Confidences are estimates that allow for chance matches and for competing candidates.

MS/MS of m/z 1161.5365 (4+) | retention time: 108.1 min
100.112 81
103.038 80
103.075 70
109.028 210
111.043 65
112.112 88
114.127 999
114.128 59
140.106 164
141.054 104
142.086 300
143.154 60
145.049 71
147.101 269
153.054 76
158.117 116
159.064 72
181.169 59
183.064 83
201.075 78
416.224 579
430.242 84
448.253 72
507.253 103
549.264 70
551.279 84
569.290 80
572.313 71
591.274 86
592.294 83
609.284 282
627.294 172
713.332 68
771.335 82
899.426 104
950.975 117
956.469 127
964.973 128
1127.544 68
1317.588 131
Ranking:
1. [+304.2071]-HLPWEAVS[+79.9663]AGFADRNRNMDGAM[+15.9949]WLSLC[+57.0215]PDNEDLLWR 20%
2. [+304.2071]-HLPWEAVSAGFADRNRNMDGAM[+15.9949]WLS[+79.9663]LC[+57.0215]PDNEDLLWR 20%
3. [+304.2071]-HLPWEAVS[+79.9663]AGFADRNRNM[+15.9949]DGAMWLSLC[+57.0215]PDNEDLLWR 20%
4. [+304.2071]-ES[+79.9663]SVGYRVPAGSGPSLPPMPSLQEVDC[+57.0215]GSPSSSEEEGVPGSR 15%
Measured neutral mass: 4642.117 Da
Peak labels, assuming the first:
100.112 81 unknown
103.038 80 unknown
103.075 70 unknown
109.028 210 unknown
111.043 65 unknown
112.112 88 unknown
114.127 999 unknown
114.128 59 unknown
140.106 164 unknown
141.054 104 unknown
142.086 300 unknown
143.154 60 unknown
145.049 71 unknown
147.101 269 unknown
153.054 76 unknown
158.117 116 unknown
159.064 72 unknown
181.169 59 unknown
183.064 83 unknown
201.075 78 unknown
416.224 579 y6^2
430.242 84 unknown
448.253 72 unknown
507.253 103 unknown
549.264 70 unknown
551.279 84 unknown
569.290 80 unknown
572.313 71 unknown
591.274 86 unknown
592.294 83 unknown
609.284 282 unknown
627.294 172 unknown
713.332 68 unknown
771.335 82 unknown
899.426 104 unknown
950.975 117 unknown
956.469 127 unknown
964.973 128 unknown
1127.544 68 unknown
1317.588 131 y10

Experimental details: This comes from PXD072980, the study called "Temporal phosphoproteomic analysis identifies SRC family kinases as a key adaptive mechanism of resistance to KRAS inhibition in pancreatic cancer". Organism of origin: Homo sapiens. The sample: strain: SW1990; material: pancreatic cancer cells. Proteins were subjected to digestion with trypsin. Instrument = Orbitrap Exploris 480; fragmentation = HCD.